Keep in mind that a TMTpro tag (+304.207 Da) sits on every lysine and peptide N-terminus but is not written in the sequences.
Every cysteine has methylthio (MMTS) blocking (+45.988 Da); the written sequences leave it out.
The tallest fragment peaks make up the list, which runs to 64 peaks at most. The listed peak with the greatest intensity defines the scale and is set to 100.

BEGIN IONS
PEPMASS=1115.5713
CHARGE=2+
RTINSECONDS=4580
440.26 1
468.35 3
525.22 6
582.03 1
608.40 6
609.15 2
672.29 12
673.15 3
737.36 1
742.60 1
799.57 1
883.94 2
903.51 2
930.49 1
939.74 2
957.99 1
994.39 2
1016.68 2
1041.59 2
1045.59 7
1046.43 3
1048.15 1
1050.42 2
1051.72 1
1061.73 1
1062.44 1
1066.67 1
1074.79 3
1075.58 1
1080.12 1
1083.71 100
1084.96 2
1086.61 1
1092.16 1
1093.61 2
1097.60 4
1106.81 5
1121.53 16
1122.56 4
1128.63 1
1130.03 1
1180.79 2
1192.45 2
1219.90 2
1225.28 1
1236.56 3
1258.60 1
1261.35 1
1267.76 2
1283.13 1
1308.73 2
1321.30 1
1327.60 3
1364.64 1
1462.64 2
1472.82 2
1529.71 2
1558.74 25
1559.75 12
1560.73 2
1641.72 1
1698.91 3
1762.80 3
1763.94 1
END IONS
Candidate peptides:
1) YGM[Oxidation]PPQDAFTTQWLVR (very high)
Modifications: oxidation on M3; Theoretical neutral mass: 2229.1213 Da; Precursor error: +3.0 ppm; Intensity explained: 33%; Backbone bonds with an ion: 8 of 15; Residues the ladder does not order: P4-Q6, Q12-R16
Matched peaks:
m/z 1558.74: y13
m/z 1121.53: y9
m/z 1559.75: y13 13C
m/z 672.29: b3
m/z 525.22: b2
m/z 1122.56: y9 13C
m/z 468.35: b1
m/z 673.15: b3 13C
m/z 1236.56: y10
m/z 1762.80: y15
m/z 1327.60: b9
m/z 1050.42: y8
m/z 903.51: y7
m/z 1529.71: b11
m/z 1763.94: y15 13C

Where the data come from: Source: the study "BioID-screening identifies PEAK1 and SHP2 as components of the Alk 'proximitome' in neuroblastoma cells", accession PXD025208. Species of origin: Homo sapiens. Experimental condition: strain: neuroblastoma cell line expressing inducible ALK-BirA*; material: cells; extract: streptavidin pull-down of biotinylated proteins. Proteins were proteolysed with trypsin. Data were collected with CID fragmentation on Orbitrap Fusion Lumos. Fragment tolerance: 0.5 m/z.